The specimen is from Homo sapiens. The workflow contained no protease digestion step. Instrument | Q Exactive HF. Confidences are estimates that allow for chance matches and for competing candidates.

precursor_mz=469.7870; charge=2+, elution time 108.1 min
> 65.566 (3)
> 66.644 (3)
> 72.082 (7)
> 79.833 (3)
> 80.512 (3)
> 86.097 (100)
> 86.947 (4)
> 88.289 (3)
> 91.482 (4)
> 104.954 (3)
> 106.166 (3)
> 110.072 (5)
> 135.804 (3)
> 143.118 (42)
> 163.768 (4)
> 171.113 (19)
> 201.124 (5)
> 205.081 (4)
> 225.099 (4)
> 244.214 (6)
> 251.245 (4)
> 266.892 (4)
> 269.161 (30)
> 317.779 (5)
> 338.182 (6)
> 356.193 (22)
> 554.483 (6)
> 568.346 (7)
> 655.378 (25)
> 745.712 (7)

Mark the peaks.
269.161 y2 +HL | 356.193 y3 +S | 568.346 y5 +VI | 655.378 y6 +S | 171.113 b2 +GI | 338.182 y3-H2O | 143.118 a2 | 201.124 internal-IS | 225.099 internal-SH | 72.082 V immonium | 86.097 L/I immonium | 110.072 H immonium

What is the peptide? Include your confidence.
GIISVISHL (85%); alternatively GLISVLHIS (15%)

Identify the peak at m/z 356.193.
m/z 356.193, ion y3, the last 3 residues (SHL), charge 1+.